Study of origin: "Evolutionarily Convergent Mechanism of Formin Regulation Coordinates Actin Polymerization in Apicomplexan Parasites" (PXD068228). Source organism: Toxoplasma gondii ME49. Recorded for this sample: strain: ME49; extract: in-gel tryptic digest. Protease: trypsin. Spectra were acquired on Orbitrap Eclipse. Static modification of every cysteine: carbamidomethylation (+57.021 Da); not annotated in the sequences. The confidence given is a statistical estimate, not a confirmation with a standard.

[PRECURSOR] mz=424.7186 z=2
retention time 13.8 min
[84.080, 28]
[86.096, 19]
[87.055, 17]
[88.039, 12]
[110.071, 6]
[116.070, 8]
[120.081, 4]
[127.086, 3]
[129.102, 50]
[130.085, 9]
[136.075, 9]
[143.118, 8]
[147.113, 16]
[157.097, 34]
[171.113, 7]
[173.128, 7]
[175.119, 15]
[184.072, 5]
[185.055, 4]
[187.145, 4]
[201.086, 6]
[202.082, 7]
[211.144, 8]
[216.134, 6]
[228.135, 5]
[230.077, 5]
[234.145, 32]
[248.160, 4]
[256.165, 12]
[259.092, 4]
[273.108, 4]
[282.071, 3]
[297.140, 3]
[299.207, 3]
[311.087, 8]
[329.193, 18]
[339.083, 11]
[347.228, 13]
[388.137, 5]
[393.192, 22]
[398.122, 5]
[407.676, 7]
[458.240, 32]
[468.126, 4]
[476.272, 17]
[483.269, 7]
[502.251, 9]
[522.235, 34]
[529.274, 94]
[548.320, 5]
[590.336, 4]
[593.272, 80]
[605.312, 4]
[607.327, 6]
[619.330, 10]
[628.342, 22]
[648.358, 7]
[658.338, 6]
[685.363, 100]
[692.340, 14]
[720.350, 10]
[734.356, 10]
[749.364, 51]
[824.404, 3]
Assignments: {"129.102": "a2", "157.097": "b2", "175.119": "y1", "228.135": "internal-GVA", "256.165": "b3", "297.140": "y5^2+", "329.193": "y3-CH4SO", "393.192": "y3", "458.240": "y4-CH4SO", "522.235": "y4", "529.274": "y5-CH4SO", "593.272": "y5", "628.342": "y6-CH4SO", "685.363": "y7-CH4SO", "692.340": "y6", "749.364": "y7"}
Candidate: VGVAEAM(ox)R (99%)
Elemental formula: C34H61N11O12S
Calculated monoisotopic mass: 847.4222 Da
Source protein: Proliferation-associated protein 2G4, putative (TGME49_279390, S8GGC0)
Residues: 370-377
Species: Toxoplasma gondii
Measured neutral mass: 847.423 Da